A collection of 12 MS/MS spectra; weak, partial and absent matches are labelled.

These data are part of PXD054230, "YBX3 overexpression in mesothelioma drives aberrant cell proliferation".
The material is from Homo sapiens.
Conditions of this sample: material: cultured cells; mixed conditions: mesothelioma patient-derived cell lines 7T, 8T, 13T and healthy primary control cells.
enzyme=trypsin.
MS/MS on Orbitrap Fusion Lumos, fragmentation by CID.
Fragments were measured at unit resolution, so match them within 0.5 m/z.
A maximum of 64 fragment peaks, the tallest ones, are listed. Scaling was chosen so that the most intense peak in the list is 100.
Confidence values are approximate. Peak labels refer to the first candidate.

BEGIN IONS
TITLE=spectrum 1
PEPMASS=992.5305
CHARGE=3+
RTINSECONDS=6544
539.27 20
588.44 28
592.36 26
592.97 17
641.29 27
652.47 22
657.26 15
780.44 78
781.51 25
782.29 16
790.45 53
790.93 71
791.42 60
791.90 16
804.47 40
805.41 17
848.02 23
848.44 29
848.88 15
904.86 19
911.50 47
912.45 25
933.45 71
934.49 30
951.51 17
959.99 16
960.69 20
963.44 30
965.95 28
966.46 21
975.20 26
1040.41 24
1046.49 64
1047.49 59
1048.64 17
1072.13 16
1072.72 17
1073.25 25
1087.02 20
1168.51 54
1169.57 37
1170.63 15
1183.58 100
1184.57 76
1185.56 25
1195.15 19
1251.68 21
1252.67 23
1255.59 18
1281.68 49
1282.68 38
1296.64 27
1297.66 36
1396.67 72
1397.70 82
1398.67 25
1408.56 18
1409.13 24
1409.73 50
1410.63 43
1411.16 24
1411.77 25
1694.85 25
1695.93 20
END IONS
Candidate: no reliable match
Observed mass: 2974.570 Da

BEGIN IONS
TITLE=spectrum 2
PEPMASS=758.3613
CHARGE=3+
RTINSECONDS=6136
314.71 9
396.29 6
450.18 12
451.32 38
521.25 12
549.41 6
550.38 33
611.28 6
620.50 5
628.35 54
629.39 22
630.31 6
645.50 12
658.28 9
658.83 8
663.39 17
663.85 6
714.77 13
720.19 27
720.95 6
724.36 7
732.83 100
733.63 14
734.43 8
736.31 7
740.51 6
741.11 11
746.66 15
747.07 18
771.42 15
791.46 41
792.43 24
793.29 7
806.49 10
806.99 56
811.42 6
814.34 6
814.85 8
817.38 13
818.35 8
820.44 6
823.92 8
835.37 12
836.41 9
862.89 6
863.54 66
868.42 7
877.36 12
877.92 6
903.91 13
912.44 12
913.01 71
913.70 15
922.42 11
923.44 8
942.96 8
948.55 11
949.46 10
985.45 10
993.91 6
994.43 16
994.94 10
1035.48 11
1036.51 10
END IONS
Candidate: not identified
Observed mass: 2272.062 Da

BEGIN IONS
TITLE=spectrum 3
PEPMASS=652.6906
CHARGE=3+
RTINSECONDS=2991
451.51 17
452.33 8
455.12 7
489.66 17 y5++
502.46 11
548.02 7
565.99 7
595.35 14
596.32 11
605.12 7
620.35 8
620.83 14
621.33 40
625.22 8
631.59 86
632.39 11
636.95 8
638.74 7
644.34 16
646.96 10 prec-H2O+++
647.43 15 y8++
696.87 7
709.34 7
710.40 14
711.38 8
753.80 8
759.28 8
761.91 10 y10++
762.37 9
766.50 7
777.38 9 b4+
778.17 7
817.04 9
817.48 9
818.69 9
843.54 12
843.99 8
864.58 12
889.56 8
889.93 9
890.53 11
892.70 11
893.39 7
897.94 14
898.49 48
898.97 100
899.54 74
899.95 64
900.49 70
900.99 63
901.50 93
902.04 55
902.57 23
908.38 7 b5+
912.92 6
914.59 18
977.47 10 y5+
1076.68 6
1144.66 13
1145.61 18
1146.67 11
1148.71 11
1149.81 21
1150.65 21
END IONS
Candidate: [+304.2071]-ETQNMAWSK[+304.2071]PR
Confidence: 0.55
Observed mass: 1955.050 Da

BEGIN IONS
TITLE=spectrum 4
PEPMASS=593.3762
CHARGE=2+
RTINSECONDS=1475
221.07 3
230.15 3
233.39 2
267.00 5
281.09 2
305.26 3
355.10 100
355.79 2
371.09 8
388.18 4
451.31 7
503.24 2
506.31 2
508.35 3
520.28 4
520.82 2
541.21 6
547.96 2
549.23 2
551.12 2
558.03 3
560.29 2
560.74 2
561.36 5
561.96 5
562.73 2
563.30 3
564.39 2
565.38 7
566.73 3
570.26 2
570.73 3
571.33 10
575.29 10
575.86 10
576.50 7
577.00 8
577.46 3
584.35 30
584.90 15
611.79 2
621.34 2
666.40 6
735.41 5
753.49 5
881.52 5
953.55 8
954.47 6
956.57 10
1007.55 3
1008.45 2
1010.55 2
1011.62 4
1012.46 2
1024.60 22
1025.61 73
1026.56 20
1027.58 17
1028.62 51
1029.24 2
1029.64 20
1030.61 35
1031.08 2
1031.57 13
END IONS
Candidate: unknown
Observed mass: 1184.738 Da

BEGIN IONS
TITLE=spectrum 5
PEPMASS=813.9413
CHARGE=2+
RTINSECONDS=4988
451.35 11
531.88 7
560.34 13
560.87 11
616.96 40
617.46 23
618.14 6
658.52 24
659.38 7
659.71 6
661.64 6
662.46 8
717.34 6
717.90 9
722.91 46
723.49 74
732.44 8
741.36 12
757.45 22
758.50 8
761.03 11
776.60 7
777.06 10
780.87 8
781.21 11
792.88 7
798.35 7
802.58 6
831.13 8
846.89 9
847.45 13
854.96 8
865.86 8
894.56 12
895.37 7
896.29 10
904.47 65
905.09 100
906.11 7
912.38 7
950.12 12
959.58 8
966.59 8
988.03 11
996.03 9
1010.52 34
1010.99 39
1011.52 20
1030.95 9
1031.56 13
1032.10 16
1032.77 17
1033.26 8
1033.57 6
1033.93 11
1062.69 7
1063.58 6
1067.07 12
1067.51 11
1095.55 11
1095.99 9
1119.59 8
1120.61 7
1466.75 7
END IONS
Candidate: unknown
Observed mass: 1625.868 Da

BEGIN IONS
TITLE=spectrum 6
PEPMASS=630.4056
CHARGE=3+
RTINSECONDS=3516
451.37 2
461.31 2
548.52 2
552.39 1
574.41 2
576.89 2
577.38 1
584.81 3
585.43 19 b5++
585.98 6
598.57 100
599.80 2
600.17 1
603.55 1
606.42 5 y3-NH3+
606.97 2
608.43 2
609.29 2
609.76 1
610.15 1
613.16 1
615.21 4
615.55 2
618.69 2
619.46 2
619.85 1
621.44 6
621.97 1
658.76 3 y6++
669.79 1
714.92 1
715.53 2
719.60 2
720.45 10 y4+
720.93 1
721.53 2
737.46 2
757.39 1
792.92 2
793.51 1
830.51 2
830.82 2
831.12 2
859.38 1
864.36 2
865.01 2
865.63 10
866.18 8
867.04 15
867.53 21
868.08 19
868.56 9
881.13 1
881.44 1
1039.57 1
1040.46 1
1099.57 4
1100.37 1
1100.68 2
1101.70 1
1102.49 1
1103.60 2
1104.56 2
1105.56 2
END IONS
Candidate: [+304.2071]-GVIYK[+304.2071]PATK[+304.2071]
Confidence: 0.75
Observed mass: 1888.195 Da

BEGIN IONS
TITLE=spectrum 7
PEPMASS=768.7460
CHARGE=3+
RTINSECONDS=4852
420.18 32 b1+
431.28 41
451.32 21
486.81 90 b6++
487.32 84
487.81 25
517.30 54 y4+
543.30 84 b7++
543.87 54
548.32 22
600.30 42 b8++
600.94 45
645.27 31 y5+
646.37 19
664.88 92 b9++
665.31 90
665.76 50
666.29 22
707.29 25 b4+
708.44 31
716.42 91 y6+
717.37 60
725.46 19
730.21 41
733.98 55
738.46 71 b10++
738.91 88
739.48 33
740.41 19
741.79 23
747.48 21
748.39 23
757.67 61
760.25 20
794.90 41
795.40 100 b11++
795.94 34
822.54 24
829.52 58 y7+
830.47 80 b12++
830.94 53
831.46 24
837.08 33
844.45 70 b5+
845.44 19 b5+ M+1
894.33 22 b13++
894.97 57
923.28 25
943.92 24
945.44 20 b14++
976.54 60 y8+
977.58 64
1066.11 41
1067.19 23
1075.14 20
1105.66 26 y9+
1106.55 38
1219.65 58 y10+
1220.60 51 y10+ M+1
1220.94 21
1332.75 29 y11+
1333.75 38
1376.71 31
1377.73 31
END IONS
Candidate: [+304.2071]-DLSSHQLNEFLAQTLQR
Confidence: 0.99
Bonds covered: 12 of 16 | Observed mass: 2303.216 Da | Order not shown by the fragments: L2-S4, L15-R17

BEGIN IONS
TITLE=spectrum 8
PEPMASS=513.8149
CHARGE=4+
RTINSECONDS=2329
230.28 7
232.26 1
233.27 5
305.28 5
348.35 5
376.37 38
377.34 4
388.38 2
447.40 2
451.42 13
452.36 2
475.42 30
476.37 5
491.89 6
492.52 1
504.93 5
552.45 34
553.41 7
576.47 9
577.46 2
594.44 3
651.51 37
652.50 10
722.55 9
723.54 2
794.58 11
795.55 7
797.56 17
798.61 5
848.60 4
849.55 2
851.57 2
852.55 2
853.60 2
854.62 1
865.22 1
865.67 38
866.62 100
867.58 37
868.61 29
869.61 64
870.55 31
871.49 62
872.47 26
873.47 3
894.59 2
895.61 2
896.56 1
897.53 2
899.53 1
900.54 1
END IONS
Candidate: none found
Observed mass: 2051.230 Da

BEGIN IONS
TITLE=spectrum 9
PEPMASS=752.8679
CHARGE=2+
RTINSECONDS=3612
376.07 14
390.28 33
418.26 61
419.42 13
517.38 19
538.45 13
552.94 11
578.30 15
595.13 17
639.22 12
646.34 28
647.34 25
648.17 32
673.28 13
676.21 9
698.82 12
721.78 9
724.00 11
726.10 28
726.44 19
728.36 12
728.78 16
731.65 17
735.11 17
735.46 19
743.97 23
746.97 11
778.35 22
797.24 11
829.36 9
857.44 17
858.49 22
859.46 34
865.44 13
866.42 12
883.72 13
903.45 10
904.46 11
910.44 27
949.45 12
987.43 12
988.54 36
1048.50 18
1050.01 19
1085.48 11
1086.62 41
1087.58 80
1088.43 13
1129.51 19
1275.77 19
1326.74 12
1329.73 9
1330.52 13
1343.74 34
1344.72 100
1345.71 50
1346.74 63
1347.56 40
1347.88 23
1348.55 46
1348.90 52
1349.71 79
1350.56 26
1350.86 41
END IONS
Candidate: no peptide assigned
Observed mass: 1503.721 Da

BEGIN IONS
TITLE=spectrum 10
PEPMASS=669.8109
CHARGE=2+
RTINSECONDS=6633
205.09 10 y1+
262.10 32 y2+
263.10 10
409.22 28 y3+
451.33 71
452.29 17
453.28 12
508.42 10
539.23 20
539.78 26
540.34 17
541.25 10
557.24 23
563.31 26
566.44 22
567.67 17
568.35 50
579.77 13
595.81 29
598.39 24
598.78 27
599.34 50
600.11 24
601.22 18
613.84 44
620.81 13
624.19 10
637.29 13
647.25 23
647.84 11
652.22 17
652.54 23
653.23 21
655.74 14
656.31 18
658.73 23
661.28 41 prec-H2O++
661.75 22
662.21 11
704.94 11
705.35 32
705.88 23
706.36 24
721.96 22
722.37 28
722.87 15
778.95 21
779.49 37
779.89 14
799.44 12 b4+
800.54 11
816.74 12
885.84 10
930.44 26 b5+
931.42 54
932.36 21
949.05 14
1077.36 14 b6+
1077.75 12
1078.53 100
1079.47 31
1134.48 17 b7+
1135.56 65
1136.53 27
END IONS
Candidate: [+304.2071]-AMEYMFGW
Confidence: 0.55
Observed mass: 1337.607 Da

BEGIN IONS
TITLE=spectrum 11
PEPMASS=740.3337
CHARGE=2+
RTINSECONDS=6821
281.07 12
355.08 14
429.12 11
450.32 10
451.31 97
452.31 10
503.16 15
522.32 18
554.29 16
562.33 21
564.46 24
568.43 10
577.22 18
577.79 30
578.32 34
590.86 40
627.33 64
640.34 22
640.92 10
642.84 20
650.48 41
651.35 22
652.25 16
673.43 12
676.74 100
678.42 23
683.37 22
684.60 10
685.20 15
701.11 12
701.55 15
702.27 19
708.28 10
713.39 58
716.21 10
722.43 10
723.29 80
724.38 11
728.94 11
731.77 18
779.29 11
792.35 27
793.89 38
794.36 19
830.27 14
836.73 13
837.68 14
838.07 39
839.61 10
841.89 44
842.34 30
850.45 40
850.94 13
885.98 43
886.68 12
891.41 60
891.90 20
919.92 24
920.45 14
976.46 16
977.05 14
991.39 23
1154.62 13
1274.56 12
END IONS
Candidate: unknown
Observed mass: 1478.653 Da

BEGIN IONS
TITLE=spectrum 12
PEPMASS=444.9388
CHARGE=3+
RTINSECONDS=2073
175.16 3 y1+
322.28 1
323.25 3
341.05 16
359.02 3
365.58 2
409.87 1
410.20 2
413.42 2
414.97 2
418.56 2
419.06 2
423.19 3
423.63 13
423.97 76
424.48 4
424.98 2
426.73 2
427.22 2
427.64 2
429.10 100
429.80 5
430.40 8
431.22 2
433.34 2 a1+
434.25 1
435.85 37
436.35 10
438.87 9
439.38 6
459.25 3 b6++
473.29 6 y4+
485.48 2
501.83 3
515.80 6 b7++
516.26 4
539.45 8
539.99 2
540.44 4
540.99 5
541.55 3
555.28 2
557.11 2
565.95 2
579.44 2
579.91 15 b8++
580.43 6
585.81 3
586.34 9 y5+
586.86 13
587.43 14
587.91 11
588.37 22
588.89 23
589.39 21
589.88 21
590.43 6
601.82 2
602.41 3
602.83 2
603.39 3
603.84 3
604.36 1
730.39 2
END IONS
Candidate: [+304.2071]-RGQTLGLQR
Confidence: 0.65
Observed mass: 1331.795 Da